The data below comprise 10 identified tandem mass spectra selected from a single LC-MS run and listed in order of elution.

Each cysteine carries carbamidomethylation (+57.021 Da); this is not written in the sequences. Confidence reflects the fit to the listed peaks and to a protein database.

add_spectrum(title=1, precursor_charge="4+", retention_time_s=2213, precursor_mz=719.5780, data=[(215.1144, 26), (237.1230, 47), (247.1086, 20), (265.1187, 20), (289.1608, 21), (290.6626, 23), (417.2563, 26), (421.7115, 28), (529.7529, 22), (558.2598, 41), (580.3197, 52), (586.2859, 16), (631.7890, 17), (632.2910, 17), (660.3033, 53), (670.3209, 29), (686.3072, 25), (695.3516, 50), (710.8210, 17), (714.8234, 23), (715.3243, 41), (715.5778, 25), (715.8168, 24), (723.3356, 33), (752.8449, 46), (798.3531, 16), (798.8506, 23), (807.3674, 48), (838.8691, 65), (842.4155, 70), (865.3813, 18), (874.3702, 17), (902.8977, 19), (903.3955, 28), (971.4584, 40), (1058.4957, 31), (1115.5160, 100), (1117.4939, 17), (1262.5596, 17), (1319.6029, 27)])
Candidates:
1. YTEKKSGYNGAGDGQGFGSEFDYKNR, 99%
Measured neutral mass: 2874.283 Da
Labelled peaks:
* 1115.5160 = y9
* 842.4155 = y6
* 838.8691 = y15++
* 660.3033 = y11++
* 580.3197 = y4
* 695.3516 = y5
* 807.3674 = b16++
* 237.1230 = a2
* 752.8449 = y13++
* 715.3243 = prec-NH3++++
* 558.2598 = y9++
* 971.4584 = y7
* 1058.4957 = y8
* 903.3955 = y17++ isotope
* 421.7115 = y6++
* 1319.6029 = y11
* 417.2563 = y3
* 715.5778 = prec-NH3++++ isotope
* 686.3072 = b13++
* 715.8168 = y12-NH3++
* 714.8234 = b14++
* 290.6626 = y4++
* 798.8506 = b16-NH3++
* 529.7529 = y8++
* 289.1608 = y2
* 265.1187 = b2
* 247.1086 = b2-H2O
* 902.8977 = y17++
* 865.3813 = y16-H2O++
* 632.2910 = y10++ isotope
* 631.7890 = y10++
* 798.3531 = b16-H2O++

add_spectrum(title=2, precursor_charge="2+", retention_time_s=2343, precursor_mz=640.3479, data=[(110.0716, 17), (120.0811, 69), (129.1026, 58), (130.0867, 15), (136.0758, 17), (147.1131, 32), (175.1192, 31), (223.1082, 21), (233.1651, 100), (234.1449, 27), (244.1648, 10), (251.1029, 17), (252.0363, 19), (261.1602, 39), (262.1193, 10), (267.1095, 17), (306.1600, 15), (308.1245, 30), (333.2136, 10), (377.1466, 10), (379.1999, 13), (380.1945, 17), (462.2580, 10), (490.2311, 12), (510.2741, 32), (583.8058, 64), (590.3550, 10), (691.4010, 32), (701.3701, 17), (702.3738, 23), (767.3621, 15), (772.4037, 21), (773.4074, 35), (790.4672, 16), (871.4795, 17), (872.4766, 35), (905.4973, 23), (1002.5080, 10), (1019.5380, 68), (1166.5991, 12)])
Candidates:
1. IFNDVTKEVSK, 99%
Measured neutral mass: 1278.681 Da
Labelled peaks:
* 233.1651 = a2
* 120.0811 = immonium F
* 1019.5380 = y9
* 583.8058 = y10++
* 129.1026 = y1-H2O
* 261.1602 = b2
* 691.4010 = y6
* 147.1131 = y1
* 510.2741 = y9++
* 234.1449 = y2
* 905.4973 = y8
* 790.4672 = y7
* 130.0867 = y1-NH3
* 1166.5991 = y10
* 490.2311 = b4
* 377.1466 = FND internal
* 462.2580 = y4
* 262.1193 = FN internal
* 590.3550 = y5
* 333.2136 = y3
* 1002.5080 = y9-NH3

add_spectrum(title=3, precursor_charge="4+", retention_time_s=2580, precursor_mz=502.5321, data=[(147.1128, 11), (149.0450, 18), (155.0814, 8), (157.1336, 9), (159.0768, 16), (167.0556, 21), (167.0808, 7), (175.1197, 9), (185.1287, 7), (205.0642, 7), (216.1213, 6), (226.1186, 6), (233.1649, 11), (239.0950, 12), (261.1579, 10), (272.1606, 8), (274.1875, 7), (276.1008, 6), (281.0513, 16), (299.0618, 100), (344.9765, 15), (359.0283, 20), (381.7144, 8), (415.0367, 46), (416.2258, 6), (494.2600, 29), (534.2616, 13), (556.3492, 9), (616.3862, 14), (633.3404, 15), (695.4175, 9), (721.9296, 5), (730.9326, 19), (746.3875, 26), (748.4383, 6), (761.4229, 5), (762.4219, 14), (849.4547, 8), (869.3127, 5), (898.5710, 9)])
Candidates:
1. SALAGM[Oxidation]AGTPHVTLKPQLAK, 90%
Measured neutral mass: 2006.099 Da
Labelled peaks:
* 730.9326 = y14++
* 159.0768 = b2
* 616.3862 = y11++
* 147.1128 = y1
* 556.3492 = y5
* 695.4175 = y13++
* 898.5710 = y8
* 272.1606 = b3
* 721.9296 = y14-H2O++

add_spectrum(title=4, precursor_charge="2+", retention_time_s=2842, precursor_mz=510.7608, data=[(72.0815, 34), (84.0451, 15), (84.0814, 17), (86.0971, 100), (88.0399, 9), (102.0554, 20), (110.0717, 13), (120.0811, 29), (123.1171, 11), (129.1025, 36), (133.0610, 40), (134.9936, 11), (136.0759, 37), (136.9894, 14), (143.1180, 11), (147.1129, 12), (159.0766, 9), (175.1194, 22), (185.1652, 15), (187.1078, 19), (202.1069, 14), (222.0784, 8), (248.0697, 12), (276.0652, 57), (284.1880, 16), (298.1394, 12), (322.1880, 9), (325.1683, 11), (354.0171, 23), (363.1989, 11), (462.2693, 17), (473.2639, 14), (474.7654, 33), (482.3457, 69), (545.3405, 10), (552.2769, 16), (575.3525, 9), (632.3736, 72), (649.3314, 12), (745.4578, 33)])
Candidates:
1. DCIGLVTSR, 99%
Measured neutral mass: 1019.507 Da
Labelled peaks:
* 86.0971 = immonium L/I
* 632.3736 = y6
* 276.0652 = b2
* 72.0815 = immonium V
* 745.4578 = y7
* 175.1194 = y1
* 462.2693 = y4
* 248.0697 = a2
* 363.1989 = y3
* 575.3525 = y5
* 88.0399 = a1

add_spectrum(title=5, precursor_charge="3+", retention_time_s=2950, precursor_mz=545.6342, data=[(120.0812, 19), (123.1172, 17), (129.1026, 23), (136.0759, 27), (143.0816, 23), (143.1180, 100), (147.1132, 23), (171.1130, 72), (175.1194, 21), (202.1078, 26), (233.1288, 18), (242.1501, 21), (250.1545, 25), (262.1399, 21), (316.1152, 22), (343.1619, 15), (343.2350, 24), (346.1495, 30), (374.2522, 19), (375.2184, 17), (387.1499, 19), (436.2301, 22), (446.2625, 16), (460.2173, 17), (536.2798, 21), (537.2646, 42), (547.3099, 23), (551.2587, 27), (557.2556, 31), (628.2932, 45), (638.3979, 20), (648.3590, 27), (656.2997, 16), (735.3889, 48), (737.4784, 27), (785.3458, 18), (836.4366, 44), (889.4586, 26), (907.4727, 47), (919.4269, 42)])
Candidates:
1. ALRPLSVLEDEAGHK, 90%
Measured neutral mass: 1633.881 Da
Labelled peaks:
* 737.4784 = b7
* 129.1026 = y1-H2O
* 147.1132 = y1
* 262.1399 = y5-H2O++
* 638.3979 = b6
* 785.3458 = y7
* 656.2997 = y6
Probable second peptide in the scan: VAAAEDAVATSTTALDK [z=3] - b2 171.1130, b3 242.1501, y4 446.2625, y5 547.3099, b6 557.2556, b7 628.2932, y6 648.3590, y7 735.3889, y8 836.4366, y9 907.4727

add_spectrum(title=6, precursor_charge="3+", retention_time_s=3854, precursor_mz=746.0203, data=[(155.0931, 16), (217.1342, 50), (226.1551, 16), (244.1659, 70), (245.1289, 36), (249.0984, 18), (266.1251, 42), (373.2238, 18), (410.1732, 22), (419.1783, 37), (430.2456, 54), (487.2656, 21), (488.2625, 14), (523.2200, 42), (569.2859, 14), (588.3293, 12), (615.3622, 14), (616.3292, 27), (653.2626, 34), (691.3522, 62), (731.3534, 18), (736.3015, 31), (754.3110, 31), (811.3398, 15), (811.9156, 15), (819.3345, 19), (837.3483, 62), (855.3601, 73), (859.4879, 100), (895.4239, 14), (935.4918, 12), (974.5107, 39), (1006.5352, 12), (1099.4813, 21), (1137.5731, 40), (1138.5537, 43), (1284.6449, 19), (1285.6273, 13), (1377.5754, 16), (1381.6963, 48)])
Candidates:
1. HQQSGDTTPFYDPFKGWPK, 99%
Measured neutral mass: 2235.039 Da
Labelled peaks:
* 859.4879 = y7
* 855.3601 = b8
* 244.1659 = y2
* 837.3483 = b8-H2O
* 691.3522 = y11++
* 430.2456 = y3
* 217.1342 = PF-CO internal
* 1381.6963 = y11
* 523.2200 = PFYD internal
* 266.1251 = b2
* 1137.5731 = y9
* 974.5107 = y8
* 419.1783 = b8-H2O++
* 245.1289 = PF internal
* 653.2626 = b6
* 754.3110 = b7
* 736.3015 = b7-H2O
* 616.3292 = PFKGW internal
* 1099.4813 = b10
* 487.2656 = y4
* 1284.6449 = y10
* 373.2238 = PFK internal
* 249.0984 = b2-NH3
* 226.1551 = y2-H2O
* 1377.5754 = b12
* 569.2859 = y9++
* 615.3622 = y5

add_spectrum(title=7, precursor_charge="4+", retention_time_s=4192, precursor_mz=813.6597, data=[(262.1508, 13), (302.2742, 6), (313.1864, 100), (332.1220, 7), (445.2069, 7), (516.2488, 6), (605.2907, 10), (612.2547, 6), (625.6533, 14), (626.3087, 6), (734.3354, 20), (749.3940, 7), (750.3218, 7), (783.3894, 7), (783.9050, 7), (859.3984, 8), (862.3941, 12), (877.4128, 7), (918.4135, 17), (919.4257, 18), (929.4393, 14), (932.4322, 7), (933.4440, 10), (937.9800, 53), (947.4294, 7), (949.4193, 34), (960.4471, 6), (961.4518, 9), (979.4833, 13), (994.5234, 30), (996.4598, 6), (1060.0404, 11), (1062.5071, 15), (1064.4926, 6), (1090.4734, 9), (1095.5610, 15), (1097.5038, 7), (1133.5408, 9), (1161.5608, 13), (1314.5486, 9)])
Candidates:
1. VNHYLDLAHRPIASTADIMALSQEEVDSR, 90%
Measured neutral mass: 3250.610 Da
Labelled peaks:
* 937.9800 = b17++
* 949.4193 = y8
* 994.5234 = b18++
* 734.3354 = y6
* 1062.5071 = y9
* 1095.5610 = b20++
* 625.6533 = b17+++
* 262.1508 = y2
* 862.3941 = y7
* 1060.0404 = b19++
* 605.2907 = y5
* 1133.5408 = y10

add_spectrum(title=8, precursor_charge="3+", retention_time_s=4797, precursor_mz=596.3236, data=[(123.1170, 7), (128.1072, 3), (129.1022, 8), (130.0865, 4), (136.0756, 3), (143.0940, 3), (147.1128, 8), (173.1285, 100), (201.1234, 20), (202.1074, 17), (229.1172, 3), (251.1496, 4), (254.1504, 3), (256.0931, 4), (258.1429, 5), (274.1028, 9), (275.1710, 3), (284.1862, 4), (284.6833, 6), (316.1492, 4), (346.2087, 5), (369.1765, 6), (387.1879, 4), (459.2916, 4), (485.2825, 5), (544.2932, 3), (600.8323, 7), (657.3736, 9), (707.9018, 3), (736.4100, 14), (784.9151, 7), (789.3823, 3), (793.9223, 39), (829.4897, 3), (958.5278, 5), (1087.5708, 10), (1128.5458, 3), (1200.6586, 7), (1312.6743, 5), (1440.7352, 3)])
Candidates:
1. SLDGTLLEEVRDIAQK, 99%
Measured neutral mass: 1785.949 Da
Labelled peaks:
* 173.1285 = a2
* 793.9223 = y14++
* 201.1234 = b2
* 736.4100 = y13++
* 1087.5708 = y9
* 657.3736 = y11++
* 274.1028 = DGT internal
* 147.1128 = y1
* 129.1022 = y1-H2O
* 600.8323 = y10++
* 784.9151 = y14-H2O++
* 1200.6586 = y10
* 258.1429 = y2-NH3
* 958.5278 = y8
* 346.2087 = y3
* 130.0865 = y1-NH3
* 316.1492 = b3
* 256.0931 = DGT-H2O internal
* 459.2916 = y4
* 387.1879 = LDGT internal
* 275.1710 = y2
* 829.4897 = y7
* 544.2932 = y9++
* 707.9018 = y12++
* 229.1172 = LD internal

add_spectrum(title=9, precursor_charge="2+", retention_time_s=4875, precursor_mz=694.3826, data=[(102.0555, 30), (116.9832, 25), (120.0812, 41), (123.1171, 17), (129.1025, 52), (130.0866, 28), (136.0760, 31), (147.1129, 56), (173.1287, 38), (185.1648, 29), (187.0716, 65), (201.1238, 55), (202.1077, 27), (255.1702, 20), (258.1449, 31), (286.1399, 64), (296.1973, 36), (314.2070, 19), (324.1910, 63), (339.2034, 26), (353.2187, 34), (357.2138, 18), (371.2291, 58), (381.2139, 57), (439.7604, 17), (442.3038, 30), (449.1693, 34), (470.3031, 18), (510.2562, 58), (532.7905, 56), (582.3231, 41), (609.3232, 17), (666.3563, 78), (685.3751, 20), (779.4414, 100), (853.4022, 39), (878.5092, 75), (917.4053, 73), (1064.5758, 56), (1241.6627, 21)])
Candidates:
1. [Gln->pyro-Glu]-QLVGEVISRFEK, 99%
Measured neutral mass: 1386.751 Da
Labelled peaks:
* 779.4414 = y6
* 666.3563 = y5
* 878.5092 = y7
* 187.0716 = GE internal
* 286.1399 = VGE internal
* 324.1910 = b3
* 510.2562 = b5
* 381.2139 = b4
* 1064.5758 = y9
* 532.7905 = y9++
* 147.1129 = y1
* 201.1238 = IS internal
* 129.1025 = y1-H2O
* 582.3231 = y10++
* 120.0812 = immonium F
* 173.1287 = IS-CO internal
* 296.1973 = a3
* 353.2187 = a4
* 258.1449 = y2-H2O
* 102.0555 = immonium E
* 130.0866 = y1-NH3
* 1241.6627 = b11
* 685.3751 = prec-H2O++
* 439.7604 = y7++
* 609.3232 = b6

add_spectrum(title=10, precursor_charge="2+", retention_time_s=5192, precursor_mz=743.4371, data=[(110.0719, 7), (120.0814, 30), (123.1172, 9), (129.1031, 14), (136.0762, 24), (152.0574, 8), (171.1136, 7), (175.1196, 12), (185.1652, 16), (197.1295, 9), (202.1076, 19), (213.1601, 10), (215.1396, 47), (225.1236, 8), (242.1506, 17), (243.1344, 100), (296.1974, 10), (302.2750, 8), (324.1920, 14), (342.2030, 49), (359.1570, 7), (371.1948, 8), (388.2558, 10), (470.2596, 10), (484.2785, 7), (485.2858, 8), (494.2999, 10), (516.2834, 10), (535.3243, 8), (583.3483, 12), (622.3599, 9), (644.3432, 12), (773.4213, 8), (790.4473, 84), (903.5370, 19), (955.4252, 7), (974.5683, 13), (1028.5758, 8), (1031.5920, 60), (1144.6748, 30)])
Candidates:
1. ELVIGALPASFLQK, 99%
Measured neutral mass: 1484.860 Da
Labelled peaks:
* 243.1344 = b2
* 790.4473 = y7
* 1031.5920 = y10
* 342.2030 = b3
* 215.1396 = a2
* 120.0814 = immonium F
* 1144.6748 = y11
* 903.5370 = y8
* 242.1506 = LQ internal
* 185.1652 = LV-CO internal
* 129.1031 = y1-H2O
* 324.1920 = b3-H2O
* 974.5683 = y9
* 583.3483 = b6
* 644.3432 = PASFLQ internal
* 213.1601 = LV internal
* 388.2558 = y3
* 494.2999 = b5-H2O
* 516.2834 = PASFL internal
* 622.3599 = y5
* 773.4213 = y7-NH3
* 225.1236 = b2-H2O
* 535.3243 = y4
* 171.1136 = IG internal

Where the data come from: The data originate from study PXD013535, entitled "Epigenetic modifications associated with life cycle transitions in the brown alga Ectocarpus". Species sampled: Ectocarpus siliculosus. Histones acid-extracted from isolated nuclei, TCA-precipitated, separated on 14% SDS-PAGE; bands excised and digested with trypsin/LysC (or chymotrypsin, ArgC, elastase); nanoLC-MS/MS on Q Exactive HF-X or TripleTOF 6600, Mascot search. Sample details: strain: Ec32; material: histones from isolated nuclei; extract: acid-extracted histones, SDS-PAGE gel band, protease digest. For digestion, trypsin was used. Instrument: Q Exactive HF-X, HCD.